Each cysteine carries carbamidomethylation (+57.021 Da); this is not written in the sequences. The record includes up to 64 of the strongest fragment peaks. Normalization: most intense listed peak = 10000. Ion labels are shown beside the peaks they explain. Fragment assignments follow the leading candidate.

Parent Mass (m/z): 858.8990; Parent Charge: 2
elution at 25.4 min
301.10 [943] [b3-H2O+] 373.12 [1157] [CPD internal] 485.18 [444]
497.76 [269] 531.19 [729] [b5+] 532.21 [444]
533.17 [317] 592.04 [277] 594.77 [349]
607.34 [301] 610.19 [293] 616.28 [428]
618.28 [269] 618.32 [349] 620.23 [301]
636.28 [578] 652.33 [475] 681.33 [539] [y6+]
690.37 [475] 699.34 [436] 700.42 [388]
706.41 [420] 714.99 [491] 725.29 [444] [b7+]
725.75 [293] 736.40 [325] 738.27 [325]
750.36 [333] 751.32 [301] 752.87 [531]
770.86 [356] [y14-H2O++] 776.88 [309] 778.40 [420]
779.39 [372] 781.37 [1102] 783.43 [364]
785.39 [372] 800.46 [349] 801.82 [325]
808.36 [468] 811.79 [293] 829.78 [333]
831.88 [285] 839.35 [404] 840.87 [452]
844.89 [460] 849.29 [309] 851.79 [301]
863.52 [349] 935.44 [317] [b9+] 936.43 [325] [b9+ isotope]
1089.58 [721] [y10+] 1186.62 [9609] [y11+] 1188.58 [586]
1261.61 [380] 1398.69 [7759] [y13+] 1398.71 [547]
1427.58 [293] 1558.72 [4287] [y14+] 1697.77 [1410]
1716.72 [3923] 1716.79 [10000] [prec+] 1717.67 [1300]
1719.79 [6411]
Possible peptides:
  ASCPDPPPITNGDFTK [probable]
Modifications: only the fixed ones
Formula: C74H113N19O26S
Calculated mass: 1715.7825 Da
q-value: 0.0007
Precursor neutral mass: 1715.783 Da

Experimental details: Whole fluids stacked on NuPAGE gel and in-gel trypsin digested; HPLC fractions digested in solution. nanoLC on Aurora C18 column with 120 min (fluids) or 40 min (fractions) gradient, timsTOF Pro PASEF DDA. The sample: organism: Oncorhynchus mykiss. Digestion enzyme: trypsin. Spectra from timsTOF Pro.